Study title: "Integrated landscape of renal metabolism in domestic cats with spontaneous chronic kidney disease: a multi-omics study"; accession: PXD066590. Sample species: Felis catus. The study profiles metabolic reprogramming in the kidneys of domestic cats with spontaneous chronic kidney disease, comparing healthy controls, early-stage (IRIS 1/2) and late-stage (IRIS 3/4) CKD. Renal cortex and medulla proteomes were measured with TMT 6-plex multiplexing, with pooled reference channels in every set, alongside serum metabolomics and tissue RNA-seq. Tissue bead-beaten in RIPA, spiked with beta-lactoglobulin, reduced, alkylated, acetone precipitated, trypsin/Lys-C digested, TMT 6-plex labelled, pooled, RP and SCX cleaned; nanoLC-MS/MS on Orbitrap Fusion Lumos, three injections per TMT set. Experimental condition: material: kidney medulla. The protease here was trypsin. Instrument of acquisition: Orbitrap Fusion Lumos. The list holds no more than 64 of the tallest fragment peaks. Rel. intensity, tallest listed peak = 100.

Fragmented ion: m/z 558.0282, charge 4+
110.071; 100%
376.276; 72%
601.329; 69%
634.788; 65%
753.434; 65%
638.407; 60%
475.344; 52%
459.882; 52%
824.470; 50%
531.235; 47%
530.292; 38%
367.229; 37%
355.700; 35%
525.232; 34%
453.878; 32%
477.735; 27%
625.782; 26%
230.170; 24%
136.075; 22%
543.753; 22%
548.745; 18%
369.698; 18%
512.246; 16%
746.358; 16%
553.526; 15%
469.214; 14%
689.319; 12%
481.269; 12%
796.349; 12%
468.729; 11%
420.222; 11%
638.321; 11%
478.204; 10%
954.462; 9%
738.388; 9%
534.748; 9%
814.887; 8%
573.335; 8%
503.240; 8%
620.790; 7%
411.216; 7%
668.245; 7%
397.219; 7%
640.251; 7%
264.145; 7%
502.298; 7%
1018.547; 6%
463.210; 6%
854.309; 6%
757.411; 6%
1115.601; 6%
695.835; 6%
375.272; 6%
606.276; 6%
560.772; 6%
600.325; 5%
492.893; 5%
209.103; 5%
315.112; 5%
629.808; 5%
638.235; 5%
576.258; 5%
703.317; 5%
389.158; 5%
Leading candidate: [+229.1629]-HYAHTDC[+57.0215]PGHADYVK[+229.1629] (99%)
Modified residues: a TMT 6/10/11-plex tag on the N-terminus, carbamidomethylation on C7 and a TMT 6/10/11-plex tag on K15; Elemental formula: C93[13C]8H147N25[15N]2O28S; Precursor mass error: -0.1 ppm; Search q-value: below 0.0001; Source protein: Elongation factor Tu (TUFM, A0ABI7Z494); Observed mass: 2228.084 Da; Residues whose order the peaks leave open: none
What each peak is:
376.276  y1
475.344  y2
638.407  y3
753.434  y4
824.470  y5
481.269  y6²⁺
1018.547  y7
1115.601  y8
638.321  y9²⁺
695.835  y10²⁺
746.358  y11²⁺
814.887  y12²⁺
367.229  b1
530.292  b2
601.329  b3
738.388  b4
369.698  b4²⁺
420.222  b5²⁺
954.462  b6
477.735  b6²⁺
606.276  b8²⁺
634.788  b9²⁺
703.317  b10²⁺
469.214  b10³⁺
492.893  b11³⁺
796.349  b12²⁺
531.235  b12³⁺
629.808  y9-NH3²⁺
411.216  b5-H2O²⁺
468.729  b6-H2O²⁺
548.745  b7-H2O²⁺
625.782  b9-H2O²⁺
502.298  a2
573.335  a3
553.526  prec-H2O⁴⁺
209.103  internal AH
315.112  internal C[+57.0215]PG
478.204  internal PGHAD
110.071  imm. H
136.075  imm. Y
230.170  tag ion